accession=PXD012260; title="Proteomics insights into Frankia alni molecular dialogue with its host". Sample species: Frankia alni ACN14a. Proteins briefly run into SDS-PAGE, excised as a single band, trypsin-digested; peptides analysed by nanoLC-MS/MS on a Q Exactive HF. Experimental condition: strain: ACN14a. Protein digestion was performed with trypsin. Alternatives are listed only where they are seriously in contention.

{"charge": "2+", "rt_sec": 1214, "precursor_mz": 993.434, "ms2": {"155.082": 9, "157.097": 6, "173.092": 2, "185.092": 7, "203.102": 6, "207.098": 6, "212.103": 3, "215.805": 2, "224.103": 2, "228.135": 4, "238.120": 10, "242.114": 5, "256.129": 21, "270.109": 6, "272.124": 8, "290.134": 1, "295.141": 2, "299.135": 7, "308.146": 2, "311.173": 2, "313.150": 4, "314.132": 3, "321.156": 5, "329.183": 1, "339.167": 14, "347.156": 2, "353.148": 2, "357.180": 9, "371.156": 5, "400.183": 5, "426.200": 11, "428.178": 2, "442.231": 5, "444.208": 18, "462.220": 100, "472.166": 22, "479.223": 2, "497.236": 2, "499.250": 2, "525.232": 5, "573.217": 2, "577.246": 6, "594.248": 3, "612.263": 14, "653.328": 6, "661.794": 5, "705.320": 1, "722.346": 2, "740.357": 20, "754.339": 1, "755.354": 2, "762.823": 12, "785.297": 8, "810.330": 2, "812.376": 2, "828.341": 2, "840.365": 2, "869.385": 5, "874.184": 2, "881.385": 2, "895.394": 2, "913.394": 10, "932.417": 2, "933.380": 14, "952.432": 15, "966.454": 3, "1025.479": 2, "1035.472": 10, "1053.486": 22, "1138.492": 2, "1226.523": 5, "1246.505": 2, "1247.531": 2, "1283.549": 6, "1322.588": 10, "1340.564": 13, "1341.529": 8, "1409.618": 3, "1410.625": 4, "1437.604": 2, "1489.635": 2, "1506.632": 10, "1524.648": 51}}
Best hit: SPGGPTDKPDTPGDSDPGTTS
Confidence: almost certain, 99%
Mods: none
Chemical formula: C80H124N22O37
Theoretical neutral mass: 1984.8498 Da
Matched intensity: 76%
Cleavages seen: 13 of 20
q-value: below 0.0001
Taxon: Frankia alni
Measured neutral mass: 1984.853 Da
Order taken from the database: S1-P2, P5-T6, P9-D10, P12-D14, P17-G18, T20-S21
Peak identities: y5 (462.22); b16 (1524.65); int. PGDSD (472.17); b11 (1053.49); int. GPT (256.13); b8 (740.36); y5-H2O (444.21); b10 (952.43); y10 (933.38); b7 (612.26); b16(2+) (762.82); b14 (1322.59); b11-H2O (1035.47); b16-H2O (1506.63); int. GPT-H2O (238.12); int. PGTT (357.18); int. PG (155.08); b4 (299.14); b2 (185.09); a2 (157.10); int. PGD (270.11); int. TT (203.10); y6 (577.25); y2 (207.10); b3 (242.11); int. PTDK (442.23); int. GPTD (371.16); int. PGGPTD (525.23); b14(2+) (661.79); int. GGPT (313.15); b15 iso1 (1410.63); int. PTD (314.13); int. PGG (212.10); b15 (1409.62); b7-H2O (594.25); y3 (308.15); y13 (1246.51); b6-H2O (479.22); y15 (1489.64); b19-H2O(2+) (881.39); b3-H2O (224.10); b8-H2O (722.35); y4-H2O (347.16); b6 (497.24); y3-H2O (290.13); b15(2+) (705.32)